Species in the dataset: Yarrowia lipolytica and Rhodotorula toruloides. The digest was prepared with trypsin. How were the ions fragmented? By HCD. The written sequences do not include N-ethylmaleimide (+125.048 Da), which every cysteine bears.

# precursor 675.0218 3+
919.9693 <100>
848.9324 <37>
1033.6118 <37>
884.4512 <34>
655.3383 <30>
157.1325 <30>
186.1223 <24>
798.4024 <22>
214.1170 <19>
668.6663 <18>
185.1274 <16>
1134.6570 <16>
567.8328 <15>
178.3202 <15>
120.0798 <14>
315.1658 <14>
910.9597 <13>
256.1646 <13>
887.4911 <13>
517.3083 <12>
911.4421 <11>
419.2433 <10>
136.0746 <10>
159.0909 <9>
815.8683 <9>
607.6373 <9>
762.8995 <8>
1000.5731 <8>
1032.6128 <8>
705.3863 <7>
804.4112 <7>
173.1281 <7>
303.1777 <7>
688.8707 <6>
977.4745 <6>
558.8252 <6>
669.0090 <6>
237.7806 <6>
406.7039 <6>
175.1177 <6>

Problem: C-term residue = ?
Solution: Residue: arginine (R).

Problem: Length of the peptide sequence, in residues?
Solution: 21 residues in total.

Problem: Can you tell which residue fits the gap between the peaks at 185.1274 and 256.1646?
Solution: A gap of 71.0372 fits alanine (A), residue mass 71.0371.

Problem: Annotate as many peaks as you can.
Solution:
919.9693	y19²⁺
848.9324	y17²⁺
884.4512	y18²⁺
157.1325	a2
798.4024	y16²⁺
185.1274	b2
315.1658	internal AATA
910.9597	y19-H2O²⁺
256.1646	b3
887.4911	y9
911.4421	y19-NH3²⁺
762.8995	y15²⁺
1000.5731	y10
705.3863	y14²⁺
303.1777	y3
669.0090	p-H2O³⁺
175.1177	y1

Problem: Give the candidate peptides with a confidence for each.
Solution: AIAATADNASHLTGELIAGAR (prob. 99%)

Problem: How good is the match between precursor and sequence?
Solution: Error in ppm: -2.9 (calculated m/z 675.0237).

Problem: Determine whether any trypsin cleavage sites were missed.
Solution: There are none.

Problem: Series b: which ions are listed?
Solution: b2 and b3.

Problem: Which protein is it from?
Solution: Pyrimidine-specific carbamoyl phosphate synthase-aspartate carbamoyl transferase (Rt10032_c01g0469, A0A511K7X6, Rhodotorula toruloides), residues 1634 to 1654; the same sequence is also encoded elsewhere (other genes: 3).